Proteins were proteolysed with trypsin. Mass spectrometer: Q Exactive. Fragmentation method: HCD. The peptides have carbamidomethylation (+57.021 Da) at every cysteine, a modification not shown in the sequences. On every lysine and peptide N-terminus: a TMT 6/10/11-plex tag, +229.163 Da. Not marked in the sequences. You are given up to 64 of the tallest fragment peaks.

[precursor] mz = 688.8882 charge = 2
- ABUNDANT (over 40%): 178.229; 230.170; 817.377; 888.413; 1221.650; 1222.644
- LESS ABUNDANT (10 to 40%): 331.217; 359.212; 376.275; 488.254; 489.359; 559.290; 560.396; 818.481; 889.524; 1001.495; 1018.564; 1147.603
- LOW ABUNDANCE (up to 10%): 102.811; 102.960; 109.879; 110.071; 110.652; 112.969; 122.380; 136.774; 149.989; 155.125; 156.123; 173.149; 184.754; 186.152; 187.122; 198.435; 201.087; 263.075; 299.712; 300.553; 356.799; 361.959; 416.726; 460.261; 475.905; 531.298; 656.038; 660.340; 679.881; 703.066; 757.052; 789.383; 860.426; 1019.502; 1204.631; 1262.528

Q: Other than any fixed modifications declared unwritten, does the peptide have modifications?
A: No.

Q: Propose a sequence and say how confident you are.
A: EEAEEALK, probability 99%

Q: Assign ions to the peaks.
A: int EA = 201.087 | cleaved tag = 230.170 | a1 = 331.217 | b1 = 359.212 | y1 = 376.275 | a2 = 460.261 | b2 = 488.254 | y2 = 489.359 | a3 = 531.298 | b3 = 559.290 | y3 = 560.396 | precursor-H2O++ = 679.881 | a5 = 789.383 | b5 = 817.377 | y5 = 818.481 | b6 = 888.413 | y6 = 889.524 | b7 = 1001.495 | y7 = 1018.564

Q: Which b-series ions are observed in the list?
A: b1, b2, b3, b5, b6 and b7.

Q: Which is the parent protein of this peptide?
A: Arsenite-resistance protein 2 (Srrt, A0A8I6AM26), residues 383 to 390.

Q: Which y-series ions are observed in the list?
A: y1, y2, y3, y5, y6 and y7.

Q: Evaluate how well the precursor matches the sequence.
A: A theoretical m/z of 688.8873 puts the error at +1.3 ppm.